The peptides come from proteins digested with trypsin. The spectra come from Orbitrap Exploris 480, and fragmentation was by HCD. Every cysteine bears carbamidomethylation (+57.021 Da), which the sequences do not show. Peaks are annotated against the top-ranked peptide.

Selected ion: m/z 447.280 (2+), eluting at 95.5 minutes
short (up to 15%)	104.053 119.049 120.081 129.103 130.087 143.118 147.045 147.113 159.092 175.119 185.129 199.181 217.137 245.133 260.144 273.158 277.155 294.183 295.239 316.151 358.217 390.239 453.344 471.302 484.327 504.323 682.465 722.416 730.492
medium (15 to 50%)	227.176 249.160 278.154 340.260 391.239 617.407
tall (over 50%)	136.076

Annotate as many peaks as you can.
- immonium Y, 136.076
- a2+, 249.160
- y2+, 278.154
- y5+, 617.407
- internal LL, 227.176
- y3+, 391.239
- internal LLI, 340.260
- y1+, 147.113
- b2+, 277.155
- internal LL-CO, 199.181
- y4+, 504.323
- y6+, 730.492
- y1-H2O+, 129.103
- y1-NH3+, 130.087
- internal IM-CO, 217.137
- y2-H2O+, 260.144
- b3+, 390.239
- internal LLII, 453.344
- internal IM, 245.133
- immonium M, 104.053
- internal IIM, 358.217
- internal LIIM, 471.302

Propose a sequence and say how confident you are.
YLLIIMK [98%]

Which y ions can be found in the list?
y1, y2, y3, y4, y5 and y6.

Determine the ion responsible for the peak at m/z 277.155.
m/z 277.155 corresponds to b2+, i.e. the first 2 residues (YL), charge 1+.

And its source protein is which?
Uncharacterized protein (A0A8R2AQY1), residues 385 to 391 (other genes whose proteins hold it: 1).